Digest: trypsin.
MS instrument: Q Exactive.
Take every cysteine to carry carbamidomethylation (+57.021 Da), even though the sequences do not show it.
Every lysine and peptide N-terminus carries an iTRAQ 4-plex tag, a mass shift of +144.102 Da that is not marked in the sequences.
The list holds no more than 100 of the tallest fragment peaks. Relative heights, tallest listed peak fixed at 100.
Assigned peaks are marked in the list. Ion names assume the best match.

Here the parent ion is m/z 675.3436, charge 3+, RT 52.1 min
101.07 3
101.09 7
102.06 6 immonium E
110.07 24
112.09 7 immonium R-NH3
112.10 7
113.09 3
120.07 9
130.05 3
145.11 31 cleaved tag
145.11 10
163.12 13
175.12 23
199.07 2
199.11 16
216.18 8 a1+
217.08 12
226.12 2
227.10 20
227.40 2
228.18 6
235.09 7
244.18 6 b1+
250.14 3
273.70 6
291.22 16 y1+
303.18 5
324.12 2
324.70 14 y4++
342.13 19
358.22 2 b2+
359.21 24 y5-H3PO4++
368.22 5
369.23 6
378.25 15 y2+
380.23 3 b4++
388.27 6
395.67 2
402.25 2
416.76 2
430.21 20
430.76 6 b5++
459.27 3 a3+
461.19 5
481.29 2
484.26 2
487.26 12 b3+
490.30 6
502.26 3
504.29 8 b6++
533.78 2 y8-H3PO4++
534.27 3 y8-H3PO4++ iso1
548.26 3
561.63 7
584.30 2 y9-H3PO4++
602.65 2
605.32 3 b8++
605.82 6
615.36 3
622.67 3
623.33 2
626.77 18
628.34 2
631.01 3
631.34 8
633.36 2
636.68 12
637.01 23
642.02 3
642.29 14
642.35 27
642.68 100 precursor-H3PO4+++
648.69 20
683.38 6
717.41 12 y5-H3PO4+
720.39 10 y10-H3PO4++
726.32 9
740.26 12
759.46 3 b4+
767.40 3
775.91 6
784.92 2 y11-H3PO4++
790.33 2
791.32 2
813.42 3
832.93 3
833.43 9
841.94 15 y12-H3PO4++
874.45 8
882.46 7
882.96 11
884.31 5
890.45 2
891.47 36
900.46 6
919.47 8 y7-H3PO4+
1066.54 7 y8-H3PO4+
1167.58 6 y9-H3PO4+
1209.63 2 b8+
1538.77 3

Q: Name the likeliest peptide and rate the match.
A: VNEKTFSDS(+79.97)NRSK
Reliability: 95%

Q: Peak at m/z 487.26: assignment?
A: m/z 487.26 corresponds to b3+, i.e. the first 3 residues (VNE), charge 1+.

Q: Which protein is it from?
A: Tyrosine-protein phosphatase non-receptor type 13 (Ptpn13, Q64512), residues 1280 to 1292.

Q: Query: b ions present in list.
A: b1, b2, b3, b4, b5, b6 and b8.

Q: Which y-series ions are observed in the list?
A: y1, y2 and y4.